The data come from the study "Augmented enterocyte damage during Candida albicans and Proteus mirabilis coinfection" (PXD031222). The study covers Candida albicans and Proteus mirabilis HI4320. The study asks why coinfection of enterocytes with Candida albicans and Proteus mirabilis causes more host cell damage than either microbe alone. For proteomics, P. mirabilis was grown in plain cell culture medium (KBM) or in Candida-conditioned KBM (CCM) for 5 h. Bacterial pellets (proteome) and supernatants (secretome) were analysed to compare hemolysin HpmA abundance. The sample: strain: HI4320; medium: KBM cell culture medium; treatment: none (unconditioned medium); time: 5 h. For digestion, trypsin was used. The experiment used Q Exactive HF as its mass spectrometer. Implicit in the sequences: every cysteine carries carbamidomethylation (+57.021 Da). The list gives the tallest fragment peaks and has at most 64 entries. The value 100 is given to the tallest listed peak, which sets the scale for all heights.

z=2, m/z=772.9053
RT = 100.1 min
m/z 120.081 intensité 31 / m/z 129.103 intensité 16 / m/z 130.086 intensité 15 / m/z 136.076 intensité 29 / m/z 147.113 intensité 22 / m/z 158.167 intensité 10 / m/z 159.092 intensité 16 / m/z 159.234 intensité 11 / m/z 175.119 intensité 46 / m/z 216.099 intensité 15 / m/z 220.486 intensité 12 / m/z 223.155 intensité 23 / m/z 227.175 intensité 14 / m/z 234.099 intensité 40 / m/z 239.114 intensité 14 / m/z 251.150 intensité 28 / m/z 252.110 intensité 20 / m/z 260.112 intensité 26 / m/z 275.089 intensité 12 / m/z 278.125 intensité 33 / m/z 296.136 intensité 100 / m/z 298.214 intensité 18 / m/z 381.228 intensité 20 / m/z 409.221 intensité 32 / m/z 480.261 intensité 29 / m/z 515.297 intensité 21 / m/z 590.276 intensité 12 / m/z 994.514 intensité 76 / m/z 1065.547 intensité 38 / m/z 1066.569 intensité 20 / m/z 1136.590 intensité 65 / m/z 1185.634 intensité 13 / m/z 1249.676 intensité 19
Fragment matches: y1+ at 175.119; y8+ at 994.514; y9+ at 1065.547; y10+ at 1136.590; y11+ at 1249.676; b3+ at 296.136; b4+ at 409.221; b5+ at 480.261; y4-NH3+ at 515.297; b3-H2O+ at 278.125; int. HL-CO at 223.155; int. TH at 239.114; int. HL at 251.150; imm(F) at 120.081; imm(Y) at 136.076
Sequence: GTHLAAPAMYPFLR
P(correct): 90%
Modifications: none
Calculated mass: 1543.7970 Da
Cleavages seen: 5 of 13
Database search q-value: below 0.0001
Species: Proteus mirabilis
Neutral mass: 1543.796 Da
Stretches of unproven order: G1-H3, P7-L13